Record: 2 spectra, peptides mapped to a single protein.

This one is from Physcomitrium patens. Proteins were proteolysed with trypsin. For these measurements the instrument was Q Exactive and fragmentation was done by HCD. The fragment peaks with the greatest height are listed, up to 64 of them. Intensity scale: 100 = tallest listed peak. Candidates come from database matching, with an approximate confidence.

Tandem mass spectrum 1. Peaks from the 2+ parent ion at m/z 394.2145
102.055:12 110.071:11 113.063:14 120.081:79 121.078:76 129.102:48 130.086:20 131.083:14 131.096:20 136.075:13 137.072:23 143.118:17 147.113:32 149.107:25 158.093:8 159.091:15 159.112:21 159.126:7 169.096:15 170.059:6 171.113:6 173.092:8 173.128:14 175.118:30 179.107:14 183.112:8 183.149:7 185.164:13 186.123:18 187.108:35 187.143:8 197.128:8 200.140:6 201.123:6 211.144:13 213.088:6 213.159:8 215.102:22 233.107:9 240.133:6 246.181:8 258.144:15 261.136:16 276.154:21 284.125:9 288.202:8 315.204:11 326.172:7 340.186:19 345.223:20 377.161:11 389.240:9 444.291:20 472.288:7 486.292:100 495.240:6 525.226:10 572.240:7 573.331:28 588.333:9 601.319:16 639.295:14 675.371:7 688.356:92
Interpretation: VSDPLEK, probability 99%
Fragment ions:
486.292  y4
688.356  y6
129.102  y1-H2O
187.108  b2
147.113  y1
159.112  a2
276.154  y2
130.086  y1-NH3
340.186  int. PLE
601.319  y5
258.144  y2-H2O
169.096  b2-H2O
102.055  immonium E
389.240  y3
284.125  b3-H2O
326.172  int. DPL

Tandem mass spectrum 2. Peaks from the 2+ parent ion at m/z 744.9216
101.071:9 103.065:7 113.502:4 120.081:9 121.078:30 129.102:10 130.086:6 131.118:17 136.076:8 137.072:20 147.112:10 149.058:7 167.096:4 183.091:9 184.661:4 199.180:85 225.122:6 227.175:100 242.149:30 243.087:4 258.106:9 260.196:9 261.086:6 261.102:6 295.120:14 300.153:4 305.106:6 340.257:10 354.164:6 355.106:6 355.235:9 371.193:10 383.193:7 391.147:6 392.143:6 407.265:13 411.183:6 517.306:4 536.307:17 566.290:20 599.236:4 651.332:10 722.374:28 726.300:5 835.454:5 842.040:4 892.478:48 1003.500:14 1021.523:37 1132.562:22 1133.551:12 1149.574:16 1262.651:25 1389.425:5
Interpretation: LLLQEGIADEFLK, probability 99%
Fragment ions:
227.175  b2
199.180  a2
892.478  y8
1021.523  y9
242.149  int. LQ
722.374  y6
1262.651  y11
1132.562  y10-NH3
566.290  y10-H2O^2+
536.307  y4
1149.574  y10
1003.500  y9-H2O
407.265  y3
129.102  y1-H2O
147.112  y1
340.257  b3
651.332  y5
371.193  int. LQE
260.196  y2
101.071  immonium Q
120.081  immonium F
258.106  int. QE
355.235  int. LLQ
130.086  y1-NH3
392.143  int. DEF
835.454  y7
300.153  int. EGI

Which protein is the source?
Aldehyde dehydrogenase domain-containing protein (LOC112282775, A0A2K1KKP5).

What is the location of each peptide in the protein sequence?
LLLQEGIADEFLK (356-368), VSDPLEK (379-385).

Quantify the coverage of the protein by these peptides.
That is 20 of 559 residues, so 4%.